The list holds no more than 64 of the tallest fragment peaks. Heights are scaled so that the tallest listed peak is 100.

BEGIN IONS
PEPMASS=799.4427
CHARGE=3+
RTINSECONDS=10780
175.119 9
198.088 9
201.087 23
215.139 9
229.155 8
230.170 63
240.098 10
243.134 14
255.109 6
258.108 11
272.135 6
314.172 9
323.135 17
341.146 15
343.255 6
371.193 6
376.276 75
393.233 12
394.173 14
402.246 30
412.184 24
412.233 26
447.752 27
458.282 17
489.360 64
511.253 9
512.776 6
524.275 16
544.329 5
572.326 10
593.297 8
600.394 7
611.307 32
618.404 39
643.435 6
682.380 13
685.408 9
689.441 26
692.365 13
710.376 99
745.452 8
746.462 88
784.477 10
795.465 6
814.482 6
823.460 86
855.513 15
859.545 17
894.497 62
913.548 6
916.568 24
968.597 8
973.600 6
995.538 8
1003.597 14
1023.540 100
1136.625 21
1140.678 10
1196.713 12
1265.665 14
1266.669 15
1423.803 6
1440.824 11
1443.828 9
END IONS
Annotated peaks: AE internal (201.087); EL-CO internal (215.139); tag ion (230.170); EQ-H2O internal (240.098); EL internal (243.134); EQ internal (258.108); IAE internal (314.172); LEQ internal (371.193); y1 (376.276); b1 (393.233); y2 (489.360); b2 (524.275); b3-H2O (593.297); y3-H2O (600.394); b3 (611.307); y3 (618.404); a4 (682.380); y4 (689.441); b4-H2O (692.365); b4 (710.376); y5 (746.462); a5 (795.465); b5 (823.460); y6 (859.545); b6 (894.497); y7 (916.568); a7 (995.538); y8 (1003.597); b7 (1023.540); b8 (1136.625); b9 (1265.665); b9 iso1 (1266.669)
Assignment: [TMT6plex]-YMSVIAELEQSGLGAELK[TMT6plex] 99%
Monoisotopic mass: 2395.3074 Da; Backbone bonds with an ion: 17 of 17; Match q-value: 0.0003; Order taken from the database: none

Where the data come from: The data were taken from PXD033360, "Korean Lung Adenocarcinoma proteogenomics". Species of origin: Homo sapiens. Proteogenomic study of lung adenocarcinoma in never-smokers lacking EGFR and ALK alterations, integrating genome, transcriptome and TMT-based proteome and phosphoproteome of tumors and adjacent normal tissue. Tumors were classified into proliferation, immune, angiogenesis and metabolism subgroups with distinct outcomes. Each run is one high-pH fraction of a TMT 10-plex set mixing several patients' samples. Experimental condition: material: lung tissue; clinical group: never-smoker lung adenocarcinoma without EGFR or ALK alteration; extract: tryptic peptides, high-pH reversed-phase fraction, global proteome; fraction: 23. enzyme=trypsin. The measurements used Q Exactive as the mass spectrometer and HCD for fragmentation.